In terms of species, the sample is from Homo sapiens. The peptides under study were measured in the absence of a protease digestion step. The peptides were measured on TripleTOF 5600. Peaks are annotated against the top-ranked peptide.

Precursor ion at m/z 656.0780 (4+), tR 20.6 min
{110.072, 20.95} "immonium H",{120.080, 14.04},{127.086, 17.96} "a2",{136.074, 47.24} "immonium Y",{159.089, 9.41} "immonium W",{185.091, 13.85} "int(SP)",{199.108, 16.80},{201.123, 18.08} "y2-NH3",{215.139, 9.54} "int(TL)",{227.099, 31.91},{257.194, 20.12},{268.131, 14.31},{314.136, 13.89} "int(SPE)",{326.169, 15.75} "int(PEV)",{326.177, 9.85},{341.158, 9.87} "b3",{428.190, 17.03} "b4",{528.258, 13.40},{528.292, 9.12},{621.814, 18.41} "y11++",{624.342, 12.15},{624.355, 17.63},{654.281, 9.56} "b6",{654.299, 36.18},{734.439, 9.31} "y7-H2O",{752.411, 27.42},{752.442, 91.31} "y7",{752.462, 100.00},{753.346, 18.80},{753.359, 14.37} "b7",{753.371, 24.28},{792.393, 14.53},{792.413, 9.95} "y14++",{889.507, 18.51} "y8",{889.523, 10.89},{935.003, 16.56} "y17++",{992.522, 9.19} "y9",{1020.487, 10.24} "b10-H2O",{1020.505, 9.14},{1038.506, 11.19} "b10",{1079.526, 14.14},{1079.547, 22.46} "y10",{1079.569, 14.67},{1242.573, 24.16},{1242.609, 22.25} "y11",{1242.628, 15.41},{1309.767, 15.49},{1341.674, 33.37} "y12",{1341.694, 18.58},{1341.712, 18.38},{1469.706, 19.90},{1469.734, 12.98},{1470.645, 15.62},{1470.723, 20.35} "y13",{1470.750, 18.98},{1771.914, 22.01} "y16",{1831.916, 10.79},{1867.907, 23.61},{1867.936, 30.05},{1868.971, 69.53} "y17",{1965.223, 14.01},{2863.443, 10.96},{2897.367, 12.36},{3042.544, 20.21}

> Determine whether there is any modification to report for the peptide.
Negative.

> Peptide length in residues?
24 residues long.

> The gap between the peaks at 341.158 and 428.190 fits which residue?
Gap of 87.032 observed, consistent with residue mass 87.032 for serine (S).

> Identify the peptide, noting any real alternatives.
- GPWSPEVPSTLEVYSCHPPRSPAK, probability 99%

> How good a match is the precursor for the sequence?
A theoretical m/z of 656.0759 puts the error at +3.2 ppm.

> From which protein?
Interleukin-21 receptor (IL21R, Q9HBE5), residues 304 to 327.

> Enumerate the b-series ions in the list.
b3, b4, b6, b7 and b10.